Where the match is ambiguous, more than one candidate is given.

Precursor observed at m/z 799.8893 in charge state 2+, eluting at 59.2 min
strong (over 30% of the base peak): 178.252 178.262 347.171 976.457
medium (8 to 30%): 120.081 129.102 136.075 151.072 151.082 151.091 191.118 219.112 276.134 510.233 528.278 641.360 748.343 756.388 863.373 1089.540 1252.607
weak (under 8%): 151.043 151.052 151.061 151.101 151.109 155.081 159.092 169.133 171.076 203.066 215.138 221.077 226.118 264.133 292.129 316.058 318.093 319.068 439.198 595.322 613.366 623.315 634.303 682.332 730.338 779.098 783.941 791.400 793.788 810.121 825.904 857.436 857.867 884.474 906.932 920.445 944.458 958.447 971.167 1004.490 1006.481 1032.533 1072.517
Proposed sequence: AFQYIIDNKGIDSD
Match confidence: near certain
Runners-up: none
Precursor mass error: +1.0 ppm; Cleavages seen: 8 of 13; From protein: Cathepsin S (CTSS, P25774); Protein positions: 188-201; Protein's organism: Homo sapiens; Precursor neutral mass: 1597.764 Da; Order not fixed by the main ion series: A1-F2, K9-D12, S13-D14
Fragment annotation:
y(9) 976.457
b(3) 347.171
imm F 120.081
y(10) 1089.540
imm Y 136.075
y(8) 863.373
a(2) 191.118
y(11) 1252.607
b(4) 510.233
b(2) 219.112
y(7) 748.343
int FQ 276.134
y(9)-18 958.447
int QY 292.129
y(6) 634.303
y(2)-18 203.066
b(5) 623.315
y(2) 221.077
y(3)-18 318.093
int QY-28 264.133
a(5) 595.322
y(7)-18 730.338
int FQY 439.198
y(10)-17 1072.517

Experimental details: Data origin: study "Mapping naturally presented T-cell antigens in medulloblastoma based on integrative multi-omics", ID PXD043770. The origin of the sample is Homo sapiens. Sample details: material: brain tumor tissue; clinical group: medulloblastoma; extract: HLA class II immunoprecipitation (Tü39 and L243). The workflow contained no protease digestion step. Recorded with HCD fragmentation (instrument: Orbitrap Fusion Lumos).